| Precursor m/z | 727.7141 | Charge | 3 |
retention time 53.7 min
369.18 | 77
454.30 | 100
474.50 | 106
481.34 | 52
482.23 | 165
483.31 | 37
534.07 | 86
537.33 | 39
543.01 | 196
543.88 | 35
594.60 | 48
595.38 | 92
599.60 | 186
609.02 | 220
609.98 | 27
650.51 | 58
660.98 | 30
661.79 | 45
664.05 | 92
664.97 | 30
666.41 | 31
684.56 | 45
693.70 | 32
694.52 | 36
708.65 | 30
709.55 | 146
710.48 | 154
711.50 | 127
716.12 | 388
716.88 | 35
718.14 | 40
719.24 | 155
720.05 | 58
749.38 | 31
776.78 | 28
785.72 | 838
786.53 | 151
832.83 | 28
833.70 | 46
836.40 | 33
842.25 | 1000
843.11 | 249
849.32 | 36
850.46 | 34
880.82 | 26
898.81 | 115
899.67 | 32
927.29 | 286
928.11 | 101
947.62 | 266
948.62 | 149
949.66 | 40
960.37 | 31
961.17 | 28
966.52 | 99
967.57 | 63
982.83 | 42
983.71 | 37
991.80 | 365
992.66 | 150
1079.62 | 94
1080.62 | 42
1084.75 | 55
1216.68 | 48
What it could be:
* QAEGLLDQEIHPTVIAAGYR, probability 0.99
Mods: none; Calculated mass: 2180.1226 Da; Error: -1.0 ppm; Intensity explained: 64%; Bonds covered: 12 of 19
Peak identities: 537.33 -> y5 | 650.51 -> y6 | 749.38 -> y7 | 947.62 -> y9 | 474.50 -> y9(2+) | 1084.75 -> y10 | 543.01 -> y10(2+) | 664.05 -> y12(2+) | 785.72 -> y14(2+) | 842.25 -> y15(2+) | 898.81 -> y16(2+) | 927.29 -> y17(2+) | 991.80 -> y18(2+) | 666.41 -> b12(2+) | 369.18 -> b4-NH3 | 482.23 -> b5-NH3 | 595.38 -> b6-NH3 | 710.48 -> b7-NH3 | 966.52 -> b9-H2O | 1079.62 -> b10-H2O | 609.02 -> b11-H2O(2+) | 599.60 -> y11(2+) or y16(3+) | 483.31 -> b5-NH3 M+1 | 948.62 -> y9 M+1 | 967.57 -> b9-H2O M+1 | 1080.62 -> b10-H2O M+1

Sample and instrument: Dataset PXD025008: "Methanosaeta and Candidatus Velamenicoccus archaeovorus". The sample: run type: fraction series; organism: Methanosaeta and Candidatus Velamenicoccus archaeovorus (enrichment culture); material: cells; medium: methanogenic medium with limonene as carbon source; fraction: gel slice 02. Peptides were generated by digestion with trypsin. Setup: LTQ Orbitrap Velos, CID. MS2 resolution: low (0.5 m/z tolerance).